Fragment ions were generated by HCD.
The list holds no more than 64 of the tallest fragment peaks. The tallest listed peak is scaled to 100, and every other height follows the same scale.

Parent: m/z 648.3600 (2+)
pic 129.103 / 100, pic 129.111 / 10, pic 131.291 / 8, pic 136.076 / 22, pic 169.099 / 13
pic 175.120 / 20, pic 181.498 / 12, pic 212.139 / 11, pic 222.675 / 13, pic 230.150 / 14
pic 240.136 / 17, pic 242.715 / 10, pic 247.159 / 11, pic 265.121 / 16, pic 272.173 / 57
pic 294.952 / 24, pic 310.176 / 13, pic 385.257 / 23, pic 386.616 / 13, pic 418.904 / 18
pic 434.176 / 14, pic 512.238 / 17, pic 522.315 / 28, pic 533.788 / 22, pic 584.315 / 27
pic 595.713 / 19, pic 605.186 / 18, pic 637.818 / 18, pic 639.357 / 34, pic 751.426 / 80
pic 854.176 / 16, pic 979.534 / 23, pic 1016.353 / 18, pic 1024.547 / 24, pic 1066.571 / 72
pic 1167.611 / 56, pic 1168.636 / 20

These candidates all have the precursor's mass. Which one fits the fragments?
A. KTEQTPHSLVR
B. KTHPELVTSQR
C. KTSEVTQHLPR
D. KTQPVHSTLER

Choice C, KTSEVTQHLPR.

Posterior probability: 0.99
Interpreted peaks:
175.120 y1
272.173 y2
385.257 y3
522.315 y4
751.426 y6
979.534 y8
1066.571 y9
533.788 y9++
1167.611 y10
584.315 y10++
230.150 b2
1024.547 b9
212.139 b2-H2O
639.357 prec-H2O++